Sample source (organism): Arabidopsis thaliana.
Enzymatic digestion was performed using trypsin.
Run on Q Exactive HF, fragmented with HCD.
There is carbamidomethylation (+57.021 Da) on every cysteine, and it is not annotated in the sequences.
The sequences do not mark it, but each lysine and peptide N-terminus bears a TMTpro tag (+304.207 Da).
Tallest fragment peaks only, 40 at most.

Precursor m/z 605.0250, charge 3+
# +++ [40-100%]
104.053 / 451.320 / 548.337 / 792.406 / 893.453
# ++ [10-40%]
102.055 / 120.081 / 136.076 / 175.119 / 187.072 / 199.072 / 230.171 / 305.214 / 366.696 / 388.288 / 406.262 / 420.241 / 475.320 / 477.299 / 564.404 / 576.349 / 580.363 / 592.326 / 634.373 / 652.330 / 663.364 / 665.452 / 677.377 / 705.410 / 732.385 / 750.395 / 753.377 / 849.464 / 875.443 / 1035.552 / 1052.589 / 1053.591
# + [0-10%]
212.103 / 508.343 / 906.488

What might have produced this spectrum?
N[+0.9840]TAASVGEITLK 99%

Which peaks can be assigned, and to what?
[(102.055, "Imm-E"), (305.214, "whole tag"), (420.241, "b1+"), (451.320, "y1+"), (564.404, "y2+"), (592.326, "b3+"), (663.364, "b4+"), (665.452, "y3+"), (732.385, "b5-H2O+"), (750.395, "b5+"), (849.464, "b6+"), (906.488, "b7+")]